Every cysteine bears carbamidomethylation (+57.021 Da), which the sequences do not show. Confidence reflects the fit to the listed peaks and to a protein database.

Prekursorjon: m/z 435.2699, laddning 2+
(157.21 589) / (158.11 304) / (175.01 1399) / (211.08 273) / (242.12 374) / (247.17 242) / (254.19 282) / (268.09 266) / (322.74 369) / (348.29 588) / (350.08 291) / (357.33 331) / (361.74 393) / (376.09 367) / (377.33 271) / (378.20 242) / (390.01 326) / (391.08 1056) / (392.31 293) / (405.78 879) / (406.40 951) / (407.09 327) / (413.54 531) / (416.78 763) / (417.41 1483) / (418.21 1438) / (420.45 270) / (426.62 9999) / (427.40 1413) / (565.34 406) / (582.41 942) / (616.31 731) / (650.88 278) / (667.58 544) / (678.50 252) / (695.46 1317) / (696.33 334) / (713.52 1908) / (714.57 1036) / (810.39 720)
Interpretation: RPIK[+15.9949]PSR (0.55); or RSPAGLLR (0.05); or none of these (0.40)
The evidence is split between these peptides.
Labelled peaks for the first candidate:
y1	175.01
y5	616.31
y6	713.52
y6^2	357.33
b2	254.19
b6	695.46
y1-H2O	157.21
b3-NH3	350.08
b6-NH3	678.50
precursor-H2O^2	426.62
y6+i	714.57

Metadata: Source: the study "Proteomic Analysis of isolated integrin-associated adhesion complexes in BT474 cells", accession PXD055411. In terms of species, the sample is from Homo sapiens. The sample: strain: BT474; material: isolated integrin-associated adhesion complexes. The instrument in this experiment was LTQ FT. Expect fragment mass errors of up to 0.5 m/z.